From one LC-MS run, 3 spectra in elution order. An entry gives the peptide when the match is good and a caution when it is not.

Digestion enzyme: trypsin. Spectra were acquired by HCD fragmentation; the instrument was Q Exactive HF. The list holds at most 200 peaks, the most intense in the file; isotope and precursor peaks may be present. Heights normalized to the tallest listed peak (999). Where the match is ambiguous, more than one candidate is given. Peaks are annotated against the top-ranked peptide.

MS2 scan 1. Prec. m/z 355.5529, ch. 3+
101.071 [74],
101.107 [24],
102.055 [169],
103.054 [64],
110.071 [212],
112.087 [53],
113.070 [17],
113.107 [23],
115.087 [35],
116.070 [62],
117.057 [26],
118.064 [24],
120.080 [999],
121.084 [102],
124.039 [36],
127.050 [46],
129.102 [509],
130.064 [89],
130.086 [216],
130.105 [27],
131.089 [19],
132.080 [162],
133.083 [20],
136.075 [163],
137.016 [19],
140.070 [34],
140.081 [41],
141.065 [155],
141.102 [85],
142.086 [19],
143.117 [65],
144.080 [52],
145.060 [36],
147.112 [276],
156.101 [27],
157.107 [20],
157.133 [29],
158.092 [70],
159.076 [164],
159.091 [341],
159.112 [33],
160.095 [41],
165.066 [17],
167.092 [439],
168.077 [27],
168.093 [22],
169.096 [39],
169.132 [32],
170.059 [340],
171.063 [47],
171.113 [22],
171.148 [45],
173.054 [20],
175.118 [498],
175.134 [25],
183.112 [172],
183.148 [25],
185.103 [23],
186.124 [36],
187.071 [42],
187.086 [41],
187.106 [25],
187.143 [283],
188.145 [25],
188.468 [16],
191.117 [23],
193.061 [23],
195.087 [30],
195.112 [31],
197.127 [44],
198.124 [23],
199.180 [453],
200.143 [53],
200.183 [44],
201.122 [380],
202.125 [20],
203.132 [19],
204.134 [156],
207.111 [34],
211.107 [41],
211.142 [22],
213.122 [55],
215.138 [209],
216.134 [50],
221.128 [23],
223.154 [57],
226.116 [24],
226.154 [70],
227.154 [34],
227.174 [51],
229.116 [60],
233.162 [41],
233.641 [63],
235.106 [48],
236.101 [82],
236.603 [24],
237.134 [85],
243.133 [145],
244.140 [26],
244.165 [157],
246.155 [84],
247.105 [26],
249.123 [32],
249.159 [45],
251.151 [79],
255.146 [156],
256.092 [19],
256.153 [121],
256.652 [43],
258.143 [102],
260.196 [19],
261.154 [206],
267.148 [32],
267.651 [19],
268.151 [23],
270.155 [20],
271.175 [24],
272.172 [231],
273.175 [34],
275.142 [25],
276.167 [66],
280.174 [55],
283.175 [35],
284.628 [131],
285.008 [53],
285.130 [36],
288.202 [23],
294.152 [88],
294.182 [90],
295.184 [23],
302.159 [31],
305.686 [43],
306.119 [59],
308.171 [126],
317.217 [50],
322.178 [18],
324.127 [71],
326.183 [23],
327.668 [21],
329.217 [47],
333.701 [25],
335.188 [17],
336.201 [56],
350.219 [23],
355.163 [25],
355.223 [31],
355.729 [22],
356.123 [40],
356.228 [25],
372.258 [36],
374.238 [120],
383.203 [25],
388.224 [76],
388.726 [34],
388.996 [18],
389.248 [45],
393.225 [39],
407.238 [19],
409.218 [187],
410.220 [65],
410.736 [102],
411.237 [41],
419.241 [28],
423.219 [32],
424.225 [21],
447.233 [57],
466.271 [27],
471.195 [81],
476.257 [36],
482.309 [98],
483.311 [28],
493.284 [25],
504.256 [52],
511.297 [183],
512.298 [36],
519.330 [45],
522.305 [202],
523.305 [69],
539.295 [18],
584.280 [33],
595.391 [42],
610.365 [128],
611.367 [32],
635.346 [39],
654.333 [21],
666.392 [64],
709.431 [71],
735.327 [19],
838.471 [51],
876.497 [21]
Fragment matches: 147.112 = y1, 204.134 = y2, 317.217 = y3, 159.112 = y3^2, 511.297 = y4, 256.153 = y4^2, 610.365 = y5, 305.686 = y5^2, 709.431 = y6, 838.471 = y7, 227.174 = b2, 129.102 = y1-H2O, 130.086 = y1-NH3, 186.124 = y2-H2O, 187.106 = y2-NH3, 493.284 = y4-H2O, 410.736 = y7-H2O^2, 199.180 = a2, 101.107 = immonium K, 102.055 = immonium E, 110.071 = immonium H, 130.105 = y1-H2O 13C, 131.089 = y1-NH3 13C, 200.183 = a2 13C, 256.652 = y4^2 13C, 411.237 = y7-H2O^2 13C, 512.298 = y4 13C, 611.367 = y5 13C
Call: LIEVVH(+57.02)IGK
Estimated confidence: likely, 70%
Alternatives: another sequence or form (long shot, 30%)

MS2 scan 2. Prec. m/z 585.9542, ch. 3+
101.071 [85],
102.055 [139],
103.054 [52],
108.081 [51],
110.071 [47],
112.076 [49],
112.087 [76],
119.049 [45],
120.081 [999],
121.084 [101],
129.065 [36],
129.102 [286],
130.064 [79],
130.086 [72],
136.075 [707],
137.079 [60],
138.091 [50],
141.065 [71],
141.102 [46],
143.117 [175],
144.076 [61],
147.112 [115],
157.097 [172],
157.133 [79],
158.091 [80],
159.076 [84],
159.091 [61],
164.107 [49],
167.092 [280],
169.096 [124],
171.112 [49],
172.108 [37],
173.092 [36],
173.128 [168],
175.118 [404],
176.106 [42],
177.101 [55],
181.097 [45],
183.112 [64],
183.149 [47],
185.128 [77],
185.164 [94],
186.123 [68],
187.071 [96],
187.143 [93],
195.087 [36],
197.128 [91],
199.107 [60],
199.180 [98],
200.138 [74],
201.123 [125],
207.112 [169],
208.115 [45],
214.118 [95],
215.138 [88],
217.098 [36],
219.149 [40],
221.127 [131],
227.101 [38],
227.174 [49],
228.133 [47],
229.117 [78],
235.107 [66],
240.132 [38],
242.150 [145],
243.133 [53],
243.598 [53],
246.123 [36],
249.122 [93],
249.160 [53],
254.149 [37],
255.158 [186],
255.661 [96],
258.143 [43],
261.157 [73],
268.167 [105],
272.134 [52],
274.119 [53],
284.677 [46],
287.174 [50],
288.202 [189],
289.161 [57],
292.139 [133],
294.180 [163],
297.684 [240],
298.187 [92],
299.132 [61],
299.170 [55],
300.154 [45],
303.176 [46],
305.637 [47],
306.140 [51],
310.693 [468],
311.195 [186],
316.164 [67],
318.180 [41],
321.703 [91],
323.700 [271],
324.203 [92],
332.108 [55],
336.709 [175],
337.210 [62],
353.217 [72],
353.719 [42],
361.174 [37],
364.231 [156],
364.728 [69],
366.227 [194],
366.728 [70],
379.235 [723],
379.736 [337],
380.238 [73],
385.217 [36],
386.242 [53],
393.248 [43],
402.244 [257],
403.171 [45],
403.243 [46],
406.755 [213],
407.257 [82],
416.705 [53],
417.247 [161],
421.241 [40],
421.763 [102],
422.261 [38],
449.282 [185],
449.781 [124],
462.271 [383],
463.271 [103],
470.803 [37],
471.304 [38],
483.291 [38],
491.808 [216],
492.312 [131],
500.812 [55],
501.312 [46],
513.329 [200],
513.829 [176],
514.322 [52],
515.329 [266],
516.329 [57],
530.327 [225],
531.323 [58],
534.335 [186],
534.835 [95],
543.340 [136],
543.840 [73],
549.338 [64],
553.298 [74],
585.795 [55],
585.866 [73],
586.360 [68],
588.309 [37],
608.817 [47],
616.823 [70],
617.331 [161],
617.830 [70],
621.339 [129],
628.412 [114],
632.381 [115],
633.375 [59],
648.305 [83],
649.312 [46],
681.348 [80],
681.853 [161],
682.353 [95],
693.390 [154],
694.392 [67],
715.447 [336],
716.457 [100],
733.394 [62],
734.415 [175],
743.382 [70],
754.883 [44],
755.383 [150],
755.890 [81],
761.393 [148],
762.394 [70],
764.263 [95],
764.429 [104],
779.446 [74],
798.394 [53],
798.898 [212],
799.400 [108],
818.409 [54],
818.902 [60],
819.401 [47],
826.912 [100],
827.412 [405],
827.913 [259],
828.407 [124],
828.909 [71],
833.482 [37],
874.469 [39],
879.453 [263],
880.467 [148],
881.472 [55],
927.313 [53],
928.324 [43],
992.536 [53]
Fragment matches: 175.118 = y1, 288.202 = y2, 417.247 = y3, 530.327 = y4, 693.390 = y5, 764.429 = y6, 879.453 = y7, 992.536 = y8, 214.118 = b3, 158.091 = y1-NH3, 186.123 = a3, 300.154 = internal DAI, 332.108 = internal TDD, 102.055 = immonium E, 112.087 = immonium R-NH3, 120.081 = immonium F, 136.075 = immonium Y, 121.084 = immonium F 13C, 137.079 = immonium Y 13C, 694.392 = y5 13C
Call: GGVFTDDAIDAYIELR picked at isotope +1
Estimated confidence: very likely, 90%
Mods: none; Matched intensity: 18%

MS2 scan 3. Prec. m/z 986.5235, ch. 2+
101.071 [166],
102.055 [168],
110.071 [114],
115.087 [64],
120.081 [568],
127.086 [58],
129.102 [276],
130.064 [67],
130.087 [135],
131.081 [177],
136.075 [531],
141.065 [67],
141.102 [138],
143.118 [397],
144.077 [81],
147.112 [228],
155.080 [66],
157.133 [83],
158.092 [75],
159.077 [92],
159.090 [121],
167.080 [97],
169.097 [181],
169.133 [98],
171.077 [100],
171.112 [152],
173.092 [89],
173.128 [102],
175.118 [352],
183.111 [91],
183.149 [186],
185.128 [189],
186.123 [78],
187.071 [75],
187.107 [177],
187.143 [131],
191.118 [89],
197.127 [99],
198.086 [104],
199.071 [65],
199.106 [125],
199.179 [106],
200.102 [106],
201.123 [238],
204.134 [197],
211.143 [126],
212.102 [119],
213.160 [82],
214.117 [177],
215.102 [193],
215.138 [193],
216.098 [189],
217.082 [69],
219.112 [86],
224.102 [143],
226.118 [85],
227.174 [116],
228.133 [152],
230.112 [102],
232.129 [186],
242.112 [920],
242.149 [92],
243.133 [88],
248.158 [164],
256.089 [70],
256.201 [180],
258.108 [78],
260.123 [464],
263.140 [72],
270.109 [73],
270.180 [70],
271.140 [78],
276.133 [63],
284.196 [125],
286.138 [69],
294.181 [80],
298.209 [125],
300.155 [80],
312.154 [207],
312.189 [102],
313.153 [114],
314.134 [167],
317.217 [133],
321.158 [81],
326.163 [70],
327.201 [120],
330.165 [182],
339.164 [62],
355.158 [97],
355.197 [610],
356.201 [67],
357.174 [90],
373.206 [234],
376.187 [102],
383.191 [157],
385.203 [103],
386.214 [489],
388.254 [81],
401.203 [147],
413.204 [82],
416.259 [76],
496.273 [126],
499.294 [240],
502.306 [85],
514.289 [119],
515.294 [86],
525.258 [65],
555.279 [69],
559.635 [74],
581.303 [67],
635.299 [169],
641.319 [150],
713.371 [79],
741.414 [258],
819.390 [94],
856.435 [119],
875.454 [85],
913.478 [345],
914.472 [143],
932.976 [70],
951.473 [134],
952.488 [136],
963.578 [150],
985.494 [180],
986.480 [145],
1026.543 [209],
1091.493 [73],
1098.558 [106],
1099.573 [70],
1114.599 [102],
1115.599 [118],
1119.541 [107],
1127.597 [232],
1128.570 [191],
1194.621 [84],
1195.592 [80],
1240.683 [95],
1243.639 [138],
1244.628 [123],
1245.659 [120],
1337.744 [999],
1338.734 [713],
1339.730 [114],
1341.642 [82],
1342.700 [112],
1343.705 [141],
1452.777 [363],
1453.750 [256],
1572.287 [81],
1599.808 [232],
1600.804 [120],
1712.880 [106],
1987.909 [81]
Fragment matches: 175.118 = y1, 386.214 = y3, 499.294 = y4, 741.414 = y6, 856.435 = y7, 913.478 = y8, 1026.543 = y9, 1127.597 = y10, 1240.683 = y11, 1337.744 = y12, 1452.777 = y13, 1599.808 = y14, 1712.880 = y15, 159.077 = b1, 260.123 = b2, 373.206 = b3, 635.299 = b5, 158.092 = y1-NH3, 242.112 = b2-H2O, 355.197 = b3-H2O, 1098.558 = b10-H2O, 131.081 = a1, 232.129 = a2, 286.138 = internal LGD, 294.181 = internal PIT-H2O, 312.189 = internal PIT, 376.187 = internal LFD, 102.055 = immonium E, 120.081 = immonium F, 356.201 = b3-H2O 13C, 1600.804 = y14 13C
Call: (+57.02)-TTLFDPITLGDLELPNR
Estimated confidence: very likely, 90%
Mods: carbamidomethylation on the N-terminus; Matched intensity: 35%